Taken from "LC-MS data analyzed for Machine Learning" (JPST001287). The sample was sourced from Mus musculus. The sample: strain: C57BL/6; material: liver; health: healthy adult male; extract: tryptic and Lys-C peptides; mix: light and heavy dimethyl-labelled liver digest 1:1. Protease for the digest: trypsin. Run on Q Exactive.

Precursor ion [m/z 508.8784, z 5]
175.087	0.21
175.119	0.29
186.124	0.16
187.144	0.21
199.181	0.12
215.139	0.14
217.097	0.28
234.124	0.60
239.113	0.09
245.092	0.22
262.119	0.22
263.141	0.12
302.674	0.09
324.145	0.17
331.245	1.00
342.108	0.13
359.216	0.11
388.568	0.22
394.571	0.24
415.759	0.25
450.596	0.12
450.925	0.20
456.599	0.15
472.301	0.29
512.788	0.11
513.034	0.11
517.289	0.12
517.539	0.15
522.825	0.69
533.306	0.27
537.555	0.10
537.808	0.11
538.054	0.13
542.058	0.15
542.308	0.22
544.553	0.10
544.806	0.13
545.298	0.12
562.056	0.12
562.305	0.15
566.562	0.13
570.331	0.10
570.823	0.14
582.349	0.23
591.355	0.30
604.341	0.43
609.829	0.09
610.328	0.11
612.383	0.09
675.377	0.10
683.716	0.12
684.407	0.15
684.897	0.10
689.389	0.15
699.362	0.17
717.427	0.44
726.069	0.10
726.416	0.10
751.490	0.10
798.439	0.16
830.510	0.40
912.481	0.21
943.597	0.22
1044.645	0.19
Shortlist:
1. NFNVEK[Dimethyl]INGEWHTIILASDK[Dimethyl]R, moderate
Neutral mass: 2539.356 Da
Annotated peaks:
175.12  y1
187.14  internal-TI-CO
215.14  internal-TI
234.12  a2
239.11  internal-HT
245.09  b2-NH3
262.12  b2
302.67  y5 2+
324.15  internal-WH
331.25  y2
359.22  y6 2+
394.57  y10 3+
415.76  y7 2+
456.60  y11 3+
472.30  y8 2+
522.83  y9 2+
533.31  y4
582.35  y10-H2O 2+
591.36  y10 2+
604.34  y5
689.39  y17 3+
717.43  y6
830.51  y7
912.48  b15 2+
943.60  y8
1044.65  y9